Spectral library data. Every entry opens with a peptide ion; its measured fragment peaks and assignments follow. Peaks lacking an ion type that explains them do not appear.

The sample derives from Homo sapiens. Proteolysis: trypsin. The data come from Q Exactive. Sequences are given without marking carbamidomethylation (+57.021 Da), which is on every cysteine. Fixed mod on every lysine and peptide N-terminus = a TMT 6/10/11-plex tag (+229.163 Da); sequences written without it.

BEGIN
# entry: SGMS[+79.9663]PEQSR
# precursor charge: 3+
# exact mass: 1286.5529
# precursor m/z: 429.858
{112.087, 139} (imm. R-NH3)
{158.092, 349} (y1-NH3)
{175.119, 560} (y1)
{230.170, 468} (intact tag)
{245.124, 233} (y2-NH3)
{262.150, 234} (y2)
{289.207, 108} (a1)
{317.202, 329} (b1)
{346.228, 212} (a2)
{373.182, 244} (y3-NH3)
{374.223, 999} (b2)
{390.208, 466} (y3)
{477.268, 216} (a3)
{501.240, 458} (y4-H2O)
{505.263, 123} (b3)
{519.251, 442} (y4)
{574.284, 185} (b4-H3PO4)
END
Confidence in the match: 99%

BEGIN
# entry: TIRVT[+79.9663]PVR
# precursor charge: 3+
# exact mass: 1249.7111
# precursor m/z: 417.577
{112.087, 264} (imm. R-NH3)
{158.092, 192} (y1-NH3)
{175.119, 999} (y1)
{230.170, 311} (intact tag)
{257.160, 101} (y2-NH3)
{300.704, 930} (b3^2+)
{303.223, 113} (a1)
{331.217, 428} (b1)
{354.213, 121} (y3-NH3)
{371.239, 703} (y3)
{384.918, 322} (precursor-H3PO4^3+)
{391.757, 765} (b5-H3PO4^2+)
{440.283, 114} (b6-H3PO4^2+)
{444.300, 351} (b2)
{454.276, 242} (y4-H3PO4)
{553.344, 219} (y5-H3PO4)
{583.375, 350} (b3-NH3)
END
Confidence in the match: 99%

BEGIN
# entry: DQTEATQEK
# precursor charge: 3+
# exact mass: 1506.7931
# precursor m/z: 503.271
{230.170, 926} (intact tag)
{308.186, 94} (y3-H2O^2+)
{345.196, 546} (b1)
{376.275, 994} (y1)
{445.260, 239} (a2)
{473.255, 664} (b2)
{487.307, 207} (y2-H2O)
{505.317, 829} (y2)
{546.307, 266} (a3)
{556.291, 409} (b3-H2O)
{574.301, 535} (b3)
{616.349, 457} (y3-NH3)
{633.375, 297} (y3)
{675.349, 457} (a4)
{685.335, 98} (b4-H2O)
{703.344, 999} (b4)
{734.423, 104} (y4)
{746.385, 122} (a5)
{774.380, 288} (b5)
{857.416, 112} (b6-H2O)
END
Confidence in the match: 99%